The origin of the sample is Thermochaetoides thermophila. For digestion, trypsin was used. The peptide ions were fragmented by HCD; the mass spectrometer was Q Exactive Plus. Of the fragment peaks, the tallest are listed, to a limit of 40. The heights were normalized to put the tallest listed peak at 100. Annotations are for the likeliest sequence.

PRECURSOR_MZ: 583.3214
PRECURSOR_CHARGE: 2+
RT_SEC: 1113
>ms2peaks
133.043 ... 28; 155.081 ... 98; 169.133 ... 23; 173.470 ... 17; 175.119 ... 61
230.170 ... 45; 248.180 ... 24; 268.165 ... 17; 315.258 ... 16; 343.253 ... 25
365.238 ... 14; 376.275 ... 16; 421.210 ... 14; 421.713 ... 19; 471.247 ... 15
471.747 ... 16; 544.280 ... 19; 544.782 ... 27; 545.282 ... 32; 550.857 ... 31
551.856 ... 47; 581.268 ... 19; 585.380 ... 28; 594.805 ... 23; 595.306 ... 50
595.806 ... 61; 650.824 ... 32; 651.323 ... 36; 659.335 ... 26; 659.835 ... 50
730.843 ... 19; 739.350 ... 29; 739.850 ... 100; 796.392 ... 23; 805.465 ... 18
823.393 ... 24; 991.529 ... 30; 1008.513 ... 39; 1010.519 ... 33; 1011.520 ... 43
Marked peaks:
175.12  y1 +R
581.27  y5
823.39  y7 +IE
343.25  b1 +[+229.1629]-L
585.38  b3 +IE
805.47  b5 +YG
991.53  b7 +AD
315.26  a1
230.17  tag ion
Best candidate: [+229.1629]-LIEYGADR
Probability correct: 98%
Modified residues: a TMT 6/10/11-plex tag on the N-terminus
Molecular formula: C49[13C]4H85N12[15N]O16
Calculated mass: 1164.6342 Da
Error: -5.1 ppm
Backbone bonds with an ion: 4 of 7
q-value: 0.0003
Protein: Palmitoyltransferase (CTHT_0022030, G0S400)
Location: 231-238
Taxon: Chaetomium thermophilum
Neutral mass: 1164.628 Da
Order not shown by the fragments: I2-E3, Y4-G5, A6-D7